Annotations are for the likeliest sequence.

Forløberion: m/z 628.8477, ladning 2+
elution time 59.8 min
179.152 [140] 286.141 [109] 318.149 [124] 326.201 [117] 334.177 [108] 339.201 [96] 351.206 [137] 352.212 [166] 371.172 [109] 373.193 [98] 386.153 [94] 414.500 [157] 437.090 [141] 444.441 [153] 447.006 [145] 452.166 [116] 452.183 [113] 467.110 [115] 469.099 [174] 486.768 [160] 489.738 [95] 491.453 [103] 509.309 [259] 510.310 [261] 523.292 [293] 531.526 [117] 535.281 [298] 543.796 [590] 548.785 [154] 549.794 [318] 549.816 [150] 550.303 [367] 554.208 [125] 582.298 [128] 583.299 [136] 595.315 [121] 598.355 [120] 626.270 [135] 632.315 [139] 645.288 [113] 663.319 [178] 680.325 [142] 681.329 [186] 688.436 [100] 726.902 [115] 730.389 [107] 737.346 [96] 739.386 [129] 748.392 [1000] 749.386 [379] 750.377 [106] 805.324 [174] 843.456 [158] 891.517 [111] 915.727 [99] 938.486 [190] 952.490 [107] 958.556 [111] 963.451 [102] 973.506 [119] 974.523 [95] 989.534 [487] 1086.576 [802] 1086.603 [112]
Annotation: 339.201 = internal PQL, 509.309 = b(4), 535.281 = y(9)-NH3^2+, 543.796 = y(9)^2+, 680.325 = internal PQLPED, 748.392 = y(6), 843.456 = y(7)-H2O, 989.534 = y(8), 1086.576 = y(9)
Interpretation: [+57.0215]-IPQLPEDLFK, 35%; none of these, 65%
Observed mass: 1255.681 Da

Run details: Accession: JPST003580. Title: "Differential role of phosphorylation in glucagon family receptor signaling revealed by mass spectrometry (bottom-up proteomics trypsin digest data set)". In terms of species, the sample is from Homo sapiens. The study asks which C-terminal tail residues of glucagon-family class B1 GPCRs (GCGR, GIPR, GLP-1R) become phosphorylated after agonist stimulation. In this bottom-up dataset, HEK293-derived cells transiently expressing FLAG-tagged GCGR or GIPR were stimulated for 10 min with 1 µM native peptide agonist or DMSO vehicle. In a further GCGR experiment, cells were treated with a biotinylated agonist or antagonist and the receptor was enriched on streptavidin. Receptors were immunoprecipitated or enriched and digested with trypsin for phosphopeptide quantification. Conditions of this sample: strain: FreeStyle 293-F; material: cells; treatment: vehicle (DMSO); time: 10 min. Proteins were cut into peptides with trypsin.